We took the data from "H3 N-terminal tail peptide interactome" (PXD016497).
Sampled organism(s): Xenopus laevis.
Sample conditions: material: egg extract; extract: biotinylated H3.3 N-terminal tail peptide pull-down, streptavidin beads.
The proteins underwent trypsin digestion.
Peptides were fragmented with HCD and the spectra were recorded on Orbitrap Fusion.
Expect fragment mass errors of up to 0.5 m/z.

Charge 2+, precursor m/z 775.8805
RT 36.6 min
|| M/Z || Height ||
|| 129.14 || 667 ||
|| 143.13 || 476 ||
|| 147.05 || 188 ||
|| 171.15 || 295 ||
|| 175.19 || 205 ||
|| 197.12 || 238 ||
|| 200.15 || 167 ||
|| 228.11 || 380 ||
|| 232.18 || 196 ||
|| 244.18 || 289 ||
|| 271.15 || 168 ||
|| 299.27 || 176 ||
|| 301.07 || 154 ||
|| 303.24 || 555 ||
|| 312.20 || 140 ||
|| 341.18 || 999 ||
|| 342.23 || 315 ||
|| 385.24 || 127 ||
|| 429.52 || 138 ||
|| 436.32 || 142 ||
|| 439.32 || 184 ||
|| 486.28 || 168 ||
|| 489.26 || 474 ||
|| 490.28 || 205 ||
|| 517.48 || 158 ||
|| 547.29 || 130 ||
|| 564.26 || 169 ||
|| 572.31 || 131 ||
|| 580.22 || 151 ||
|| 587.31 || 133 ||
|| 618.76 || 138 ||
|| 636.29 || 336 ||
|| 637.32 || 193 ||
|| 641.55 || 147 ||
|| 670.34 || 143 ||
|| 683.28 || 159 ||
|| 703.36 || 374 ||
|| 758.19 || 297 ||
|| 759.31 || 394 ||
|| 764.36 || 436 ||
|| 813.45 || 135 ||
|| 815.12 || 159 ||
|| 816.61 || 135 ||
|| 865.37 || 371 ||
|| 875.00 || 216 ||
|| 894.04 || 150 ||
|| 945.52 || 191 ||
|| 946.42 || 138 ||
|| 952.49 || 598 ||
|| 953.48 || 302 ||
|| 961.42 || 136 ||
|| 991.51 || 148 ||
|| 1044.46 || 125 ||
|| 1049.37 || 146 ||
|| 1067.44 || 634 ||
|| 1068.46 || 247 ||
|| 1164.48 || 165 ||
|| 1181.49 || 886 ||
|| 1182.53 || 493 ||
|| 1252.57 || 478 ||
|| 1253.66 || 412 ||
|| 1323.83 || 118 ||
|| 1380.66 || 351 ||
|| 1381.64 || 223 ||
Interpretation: GIGAANDSTQFSVAGR
Confidence: 0.99
Monoisotopic mass: 1549.7485 Da
Error: -1.3 ppm
Share of listed intensity explained: 54%
Bonds covered: 13 of 15
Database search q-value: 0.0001
Order not shown by the fragments: G1-I2, S12-V13
Fragment ions:
- a(2), 143.13
- b(2), 171.15
- y(1), 175.19
- a(3), 200.15
- b(3), 228.11
- y(2), 232.18
- a(4), 271.15
- b(4), 299.27
- y(3), 303.24
- y(4)-NH3, 385.24
- y(5), 489.26
- y(5) 13C, 490.28
- y(6), 636.29
- y(7), 764.36
- y(8), 865.37
- y(9), 952.49
- y(9) 13C, 953.48
- b(11)-H2O, 1044.46
- y(10), 1067.44
- y(10) 13C, 1068.46
- y(11)-NH3, 1164.48
- y(11), 1181.49
- y(11) 13C, 1182.53
- y(12), 1252.57
- y(12) 13C, 1253.66
- y(14), 1380.66
- y(14) 13C, 1381.64